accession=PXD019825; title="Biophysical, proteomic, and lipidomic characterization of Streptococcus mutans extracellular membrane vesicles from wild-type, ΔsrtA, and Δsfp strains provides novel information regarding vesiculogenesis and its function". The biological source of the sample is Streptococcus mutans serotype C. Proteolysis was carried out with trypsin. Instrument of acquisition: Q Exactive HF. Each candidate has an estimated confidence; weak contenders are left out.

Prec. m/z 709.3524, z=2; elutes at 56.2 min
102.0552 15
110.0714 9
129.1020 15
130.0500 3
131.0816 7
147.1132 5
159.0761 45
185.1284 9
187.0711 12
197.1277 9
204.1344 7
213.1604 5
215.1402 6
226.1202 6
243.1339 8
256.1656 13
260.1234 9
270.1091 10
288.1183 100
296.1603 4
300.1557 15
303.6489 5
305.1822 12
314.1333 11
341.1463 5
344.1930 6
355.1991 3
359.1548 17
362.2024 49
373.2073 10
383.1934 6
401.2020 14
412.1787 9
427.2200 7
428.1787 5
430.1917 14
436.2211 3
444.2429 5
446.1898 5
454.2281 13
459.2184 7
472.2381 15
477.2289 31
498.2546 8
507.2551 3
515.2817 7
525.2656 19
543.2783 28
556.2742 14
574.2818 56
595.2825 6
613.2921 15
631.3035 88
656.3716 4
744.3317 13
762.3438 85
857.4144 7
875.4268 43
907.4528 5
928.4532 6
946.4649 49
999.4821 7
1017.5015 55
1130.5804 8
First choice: TGEIAAIMGPN[+0.9840]GTGK
Confidence: 0.99
Mods: deamidation on N11
Chemical formula: C59H100N16O22S
Theoretical neutral mass: 1416.6919 Da
Explained peaks: [(147.1132, "y1 +K"), (204.1344, "y2 +G"), (305.1822, "y3 +T"), (362.2024, "y4 +G"), (477.2289, "y5 +N[+0.9840]"), (574.2818, "y6 +P"), (631.3035, "y7 +G"), (762.3438, "y8 +M"), (875.4268, "y9 +I"), (946.4649, "y10 +A"), (1017.5015, "y11 +A"), (1130.5804, "y12 +I"), (159.0761, "b2 +TG"), (288.1183, "b3 +E"), (401.2020, "b4 +I"), (472.2381, "b5 +A"), (543.2783, "b6 +A"), (129.1020, "y1-H2O"), (344.1930, "y4-H2O"), (459.2184, "y5-H2O"), (556.2742, "y6-H2O"), (613.2921, "y7-H2O"), (744.3317, "y8-H2O"), (857.4144, "y9-H2O"), (928.4532, "y10-H2O"), (999.4821, "y11-H2O"), (270.1091, "b3-H2O"), (383.1934, "b4-H2O"), (454.2281, "b5-H2O"), (525.2656, "b6-H2O"), (131.0816, "a2"), (260.1234, "a3"), (373.2073, "a4"), (444.2429, "a5"), (515.2817, "a6"), (185.1284, "int(IA)"), (187.0711, "int(GE)"), (215.1402, "int(EI-CO)"), (243.1339, "int(EI)"), (256.1656, "int(IAA)"), (300.1557, "int(GEI)"), (428.1787, "int(PN[+0.9840]GTG)"), (102.0552, "immonium E")]